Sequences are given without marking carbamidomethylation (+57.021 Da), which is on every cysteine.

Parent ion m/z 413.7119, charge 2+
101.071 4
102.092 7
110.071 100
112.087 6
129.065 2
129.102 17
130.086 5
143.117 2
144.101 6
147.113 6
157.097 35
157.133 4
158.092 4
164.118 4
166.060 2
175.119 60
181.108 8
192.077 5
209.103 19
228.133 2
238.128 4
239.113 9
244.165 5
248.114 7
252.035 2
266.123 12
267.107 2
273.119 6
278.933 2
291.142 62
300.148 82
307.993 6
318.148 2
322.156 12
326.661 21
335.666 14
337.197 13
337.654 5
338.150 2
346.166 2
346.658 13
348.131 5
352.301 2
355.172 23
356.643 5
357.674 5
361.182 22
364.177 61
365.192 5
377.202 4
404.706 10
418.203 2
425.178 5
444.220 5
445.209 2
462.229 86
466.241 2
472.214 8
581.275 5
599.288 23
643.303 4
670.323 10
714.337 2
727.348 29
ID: VGAHTADR
Estimated confidence: confident, 99%
Next best: none
Precursor error: -0.1 ppm
Intensity explained: 82%
Bonds covered: 6 of 7
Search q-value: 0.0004
Fragment ions:
101.071: internal GA-28
110.071: immonium H
112.087: immonium R-17
129.065: internal GA
129.102: a2
157.097: b2
158.092: y1-17
175.119: y1
181.108: internal AH-28
209.103: internal AH
228.133: b3
239.113: internal HT
266.123: internal GAH
273.119: y2-17
291.142: y5-18(2+)
300.148: y5(2+)
335.666: y6(2+)
337.197: a4
355.172: y7-18(2+)
361.182: y3
364.177: y7(2+)
365.192: b4
404.706: parent-18(2+)
425.178: internal HTAD
444.220: y4-18
462.229: y4
466.241: b5
581.275: y5-18
599.288: y5
670.323: y6
727.348: y7

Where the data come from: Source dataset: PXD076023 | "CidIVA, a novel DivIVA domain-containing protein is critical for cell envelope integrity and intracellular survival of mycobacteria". Sample details: organism: Mycobacterium smegmatis; material: cell lysate immunoprecipitate; treatment: anti-FLAG pull-down; time: 12 h growth. Digestion protease: trypsin. Acquired on orbitrap with HCD.